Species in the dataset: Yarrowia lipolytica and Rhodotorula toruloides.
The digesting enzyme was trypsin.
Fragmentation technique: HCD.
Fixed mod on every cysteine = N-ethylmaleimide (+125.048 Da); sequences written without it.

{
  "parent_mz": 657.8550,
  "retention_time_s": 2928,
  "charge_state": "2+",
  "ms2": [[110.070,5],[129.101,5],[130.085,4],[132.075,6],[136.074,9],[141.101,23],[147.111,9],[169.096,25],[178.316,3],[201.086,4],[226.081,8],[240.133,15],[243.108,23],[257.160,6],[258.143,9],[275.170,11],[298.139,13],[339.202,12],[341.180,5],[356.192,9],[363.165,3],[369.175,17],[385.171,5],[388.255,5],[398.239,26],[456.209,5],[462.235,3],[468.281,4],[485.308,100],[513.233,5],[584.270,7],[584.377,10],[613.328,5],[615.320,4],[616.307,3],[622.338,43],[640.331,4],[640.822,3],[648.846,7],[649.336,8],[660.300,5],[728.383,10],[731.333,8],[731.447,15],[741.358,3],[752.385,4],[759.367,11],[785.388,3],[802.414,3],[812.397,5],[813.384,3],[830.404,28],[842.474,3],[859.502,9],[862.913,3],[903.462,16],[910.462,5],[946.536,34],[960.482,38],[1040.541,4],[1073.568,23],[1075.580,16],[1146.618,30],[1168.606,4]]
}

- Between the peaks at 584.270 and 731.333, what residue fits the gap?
  Delta = 147.063; match: phenylalanine (F) (residue mass 147.068).

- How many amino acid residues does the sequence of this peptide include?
  Number of residues: 12.

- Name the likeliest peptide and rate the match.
  APAESQFVPLQK
Match probability: 99%

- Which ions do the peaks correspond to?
  485.308 (y4); 622.338 (y11++); 946.536 (y8); 1146.618 (y10); 830.404 (b8); 169.096 (b2); 141.101 (a2); 369.175 (b4); 1075.580 (y9); 240.133 (b3); 731.447 (y6); 298.139 (int PAE); 339.202 (int PLQ); 275.170 (y2); 584.377 (y5); 147.111 (y1); 258.143 (y2-NH3); 859.502 (y7); 649.336 (precursor-NH3++); 731.333 (b7); 584.270 (b6); 648.846 (precursor-H2O++); 257.160 (y2-H2O); 660.300 (int PAESQF); 388.255 (y3); 385.171 (int PAES); 456.209 (b5); 341.180 (a4); 812.397 (b8-H2O); 513.233 (int PAESQ); 613.328 (y11-H2O++); 129.101 (y1-H2O); 468.281 (y4-NH3); 1040.541 (b10); 201.086 (int AE); 130.085 (y1-NH3); 1168.606 (b11); 363.165 (int SQF); 842.474 (y7-NH3); 813.384 (b8-NH3); 802.414 (a8); 462.235 (int SQFV)

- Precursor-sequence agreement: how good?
  Error -1.9 ppm vs. calculated m/z 657.8563.